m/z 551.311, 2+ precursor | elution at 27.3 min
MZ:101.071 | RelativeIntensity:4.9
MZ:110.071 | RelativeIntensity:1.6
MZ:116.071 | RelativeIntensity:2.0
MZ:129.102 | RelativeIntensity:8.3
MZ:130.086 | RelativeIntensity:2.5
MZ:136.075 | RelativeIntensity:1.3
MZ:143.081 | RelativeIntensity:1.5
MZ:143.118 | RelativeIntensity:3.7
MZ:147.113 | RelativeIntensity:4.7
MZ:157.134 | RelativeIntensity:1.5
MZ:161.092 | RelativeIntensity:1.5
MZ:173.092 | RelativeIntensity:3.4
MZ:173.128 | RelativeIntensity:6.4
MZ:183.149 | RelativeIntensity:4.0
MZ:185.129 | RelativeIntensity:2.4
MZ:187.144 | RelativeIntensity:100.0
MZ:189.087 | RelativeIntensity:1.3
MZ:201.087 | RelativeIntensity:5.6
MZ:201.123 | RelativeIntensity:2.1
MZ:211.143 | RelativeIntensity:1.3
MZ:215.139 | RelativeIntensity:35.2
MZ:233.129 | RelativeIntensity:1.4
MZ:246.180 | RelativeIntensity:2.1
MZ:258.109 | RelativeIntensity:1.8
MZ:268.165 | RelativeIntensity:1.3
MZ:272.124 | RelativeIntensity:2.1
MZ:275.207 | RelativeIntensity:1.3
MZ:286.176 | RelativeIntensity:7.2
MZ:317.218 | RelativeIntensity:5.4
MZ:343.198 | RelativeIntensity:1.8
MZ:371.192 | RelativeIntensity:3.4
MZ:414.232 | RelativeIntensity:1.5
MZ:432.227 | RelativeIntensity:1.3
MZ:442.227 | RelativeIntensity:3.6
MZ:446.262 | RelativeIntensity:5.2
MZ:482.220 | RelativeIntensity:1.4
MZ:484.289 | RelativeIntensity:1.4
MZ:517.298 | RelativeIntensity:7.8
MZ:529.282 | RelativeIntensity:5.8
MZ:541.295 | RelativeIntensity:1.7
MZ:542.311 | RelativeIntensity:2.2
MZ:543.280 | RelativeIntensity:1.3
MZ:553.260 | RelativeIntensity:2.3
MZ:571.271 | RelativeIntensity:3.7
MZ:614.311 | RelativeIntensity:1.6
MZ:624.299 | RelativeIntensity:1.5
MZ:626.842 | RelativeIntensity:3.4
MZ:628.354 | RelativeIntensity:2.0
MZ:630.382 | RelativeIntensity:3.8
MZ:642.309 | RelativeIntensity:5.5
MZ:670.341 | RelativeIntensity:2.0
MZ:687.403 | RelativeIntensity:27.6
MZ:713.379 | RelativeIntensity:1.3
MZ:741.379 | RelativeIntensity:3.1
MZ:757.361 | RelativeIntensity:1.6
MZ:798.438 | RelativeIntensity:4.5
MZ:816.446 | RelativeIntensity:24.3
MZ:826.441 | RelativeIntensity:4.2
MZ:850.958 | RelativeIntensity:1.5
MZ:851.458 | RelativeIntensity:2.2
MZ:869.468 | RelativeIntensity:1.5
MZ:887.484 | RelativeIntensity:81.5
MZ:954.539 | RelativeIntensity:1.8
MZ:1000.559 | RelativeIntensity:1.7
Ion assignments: y1 (147.113); y2 (246.180); y3 (317.218); y4 (446.262); y5 (517.298); y6 (630.382); y7 (687.403); y8 (816.446); y9 (887.484); y10 (1000.559); b2 (215.139); b3 (286.176); y1-18 (129.102); y1-17 (130.086); y8-18 (798.438); y9-18 (869.468); b3-18 (268.165); a2 (187.144); prec-18(2+) (542.311); int LA-28 (157.134); int AE-28 (173.092); int LA (185.129); int AE (201.087); int AEG (258.109); int AEA (272.124); int LAEG (371.192)
Best match: TLAEGLAEAVK
Chance of being right: 99%
Mods: none
Chemical formula: C48H84N12O17
Calculated mass: 1100.6077 Da
Matched intensity: 79%
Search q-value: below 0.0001
Measured neutral mass: 1100.607 Da

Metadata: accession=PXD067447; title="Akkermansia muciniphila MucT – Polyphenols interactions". Sample from Akkermansia muciniphila ATCC BAA-835. Sample details: strain: MucT (ATCC BAA-835); material: cells; medium: basal medium; treatment: vehicle control; time: 21 h. The protease used was trypsin. Fragmentation: HCD; instrument: Orbitrap Exploris 480.